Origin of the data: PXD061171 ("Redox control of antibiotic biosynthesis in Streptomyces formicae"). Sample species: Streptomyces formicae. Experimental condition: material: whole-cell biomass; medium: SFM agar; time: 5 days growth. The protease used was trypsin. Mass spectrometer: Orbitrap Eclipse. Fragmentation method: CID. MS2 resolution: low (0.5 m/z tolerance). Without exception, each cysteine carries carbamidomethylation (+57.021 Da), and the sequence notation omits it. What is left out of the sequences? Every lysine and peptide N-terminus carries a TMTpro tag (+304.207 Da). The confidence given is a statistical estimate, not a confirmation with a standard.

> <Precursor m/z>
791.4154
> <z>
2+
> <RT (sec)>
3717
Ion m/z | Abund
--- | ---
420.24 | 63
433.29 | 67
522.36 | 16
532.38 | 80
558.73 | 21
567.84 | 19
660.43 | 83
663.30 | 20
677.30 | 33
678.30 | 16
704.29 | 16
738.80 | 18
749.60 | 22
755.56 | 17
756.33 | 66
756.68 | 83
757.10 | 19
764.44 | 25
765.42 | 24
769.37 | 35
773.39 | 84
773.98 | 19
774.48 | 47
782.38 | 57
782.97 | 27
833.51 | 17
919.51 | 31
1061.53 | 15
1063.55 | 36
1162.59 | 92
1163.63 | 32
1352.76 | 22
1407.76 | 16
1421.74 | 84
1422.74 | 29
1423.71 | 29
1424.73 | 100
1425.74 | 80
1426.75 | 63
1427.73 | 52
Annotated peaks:
663.30,y6
833.51,y8
1063.55,y10
532.38,y10++
1162.59,y11
420.24,b1
749.60,b4
919.51,b6
1407.76,b11
782.38,parent-H2O++
1163.63,y11 isotope
Likeliest peptide: DVTEAVNTMAAR
Est. probability: 90%
Molecular formula: C59[13C]7H113N17[15N]2O23S | Calculated monoisotopic mass: 1580.8153 Da | Precursor error: +0.6 ppm | Bonds covered: 5 of 11 | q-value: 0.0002 | Protein: Circadian input-output histidine kinase CikA (KY5_2675, A0A291Q895) | Protein's organism: Streptomyces formicae | Order not shown by the fragments: T3-E4, A5-V6, N7-A11